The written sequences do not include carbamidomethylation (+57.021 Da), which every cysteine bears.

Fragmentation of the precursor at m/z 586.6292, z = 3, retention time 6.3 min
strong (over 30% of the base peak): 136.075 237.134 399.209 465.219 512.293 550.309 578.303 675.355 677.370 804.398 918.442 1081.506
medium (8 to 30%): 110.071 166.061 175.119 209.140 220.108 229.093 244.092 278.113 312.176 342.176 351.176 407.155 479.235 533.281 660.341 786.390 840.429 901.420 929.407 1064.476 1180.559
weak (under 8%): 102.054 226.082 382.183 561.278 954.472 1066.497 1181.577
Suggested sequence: VHNNIVYNEYISHR
Estimated probability: 0.99
Chemical formula: C78H116N24O23 | Precursor error: +0.7 ppm | Share of listed intensity explained: 95% | Bonds covered: 12 of 13 | Neutral mass: 1756.866 Da
Fragment ions: {"E immonium": 102.054, "H immonium": 110.071, "Y immonium": 136.075, "y1": 175.119, "a2": 209.140, "internal NE-H2O": 226.082, "internal NN": 229.093, "b2": 237.134, "internal NE": 244.092, "internal YN": 278.113, "y2": 312.176, "internal NNI": 342.176, "b3": 351.176, "y3-NH3": 382.183, "y3": 399.209, "internal YNE": 407.155, "b4": 465.219, "internal HNNI": 479.235, "y4": 512.293, "a5": 550.309, "b5-NH3": 561.278, "b5": 578.303, "b6-NH3": 660.341, "y5": 675.355, "b6": 677.370, "y6-H2O": 786.390, "y6": 804.398, "b7": 840.429, "y7-NH3": 901.420, "y7": 918.442, "b8": 954.472, "y8-NH3": 1064.476, "b9-NH3": 1066.497, "y8": 1081.506, "y9": 1180.559}

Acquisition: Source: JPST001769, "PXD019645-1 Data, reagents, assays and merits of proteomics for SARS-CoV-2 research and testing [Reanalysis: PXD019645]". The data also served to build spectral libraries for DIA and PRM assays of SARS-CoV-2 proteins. Digestion enzyme: trypsin. The mass spectrometer used for acquisition was Orbitrap Fusion Lumos.